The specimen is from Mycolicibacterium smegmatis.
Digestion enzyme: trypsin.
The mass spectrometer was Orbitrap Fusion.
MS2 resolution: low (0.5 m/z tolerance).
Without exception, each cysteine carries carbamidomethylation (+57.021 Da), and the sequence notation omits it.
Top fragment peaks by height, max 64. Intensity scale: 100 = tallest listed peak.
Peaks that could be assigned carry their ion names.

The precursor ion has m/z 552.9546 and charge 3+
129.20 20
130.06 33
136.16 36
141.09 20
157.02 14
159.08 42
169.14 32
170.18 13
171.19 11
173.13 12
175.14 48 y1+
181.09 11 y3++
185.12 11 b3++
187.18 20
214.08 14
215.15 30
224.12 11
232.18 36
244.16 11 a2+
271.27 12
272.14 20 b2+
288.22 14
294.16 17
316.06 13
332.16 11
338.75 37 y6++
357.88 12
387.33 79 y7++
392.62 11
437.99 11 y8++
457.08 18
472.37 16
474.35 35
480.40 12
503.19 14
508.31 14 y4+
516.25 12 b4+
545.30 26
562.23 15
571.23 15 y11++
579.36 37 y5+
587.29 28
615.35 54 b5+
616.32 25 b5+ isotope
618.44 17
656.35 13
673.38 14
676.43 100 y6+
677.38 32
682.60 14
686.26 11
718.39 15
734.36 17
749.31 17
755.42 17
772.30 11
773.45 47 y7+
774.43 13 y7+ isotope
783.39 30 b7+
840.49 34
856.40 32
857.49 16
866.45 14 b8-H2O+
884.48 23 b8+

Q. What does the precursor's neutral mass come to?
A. In daltons, 1655.842, from (m/z − 1.00728) × 3.

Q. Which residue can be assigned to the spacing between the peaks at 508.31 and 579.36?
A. A residue mass of 71.04, that of alanine (A), matches the observed gap of 71.05.

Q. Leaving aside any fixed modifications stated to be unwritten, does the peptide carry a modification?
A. No reportable modification.

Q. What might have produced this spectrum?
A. DRPFVPATPPAFGER
Reliability: 0.99

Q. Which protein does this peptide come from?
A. Polyphosphate kinase (ppk, A0QUZ3), residues 365 to 379.

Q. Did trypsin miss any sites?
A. Missed cleavages: none.

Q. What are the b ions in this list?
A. b2, b3, b4, b5, b7 and b8.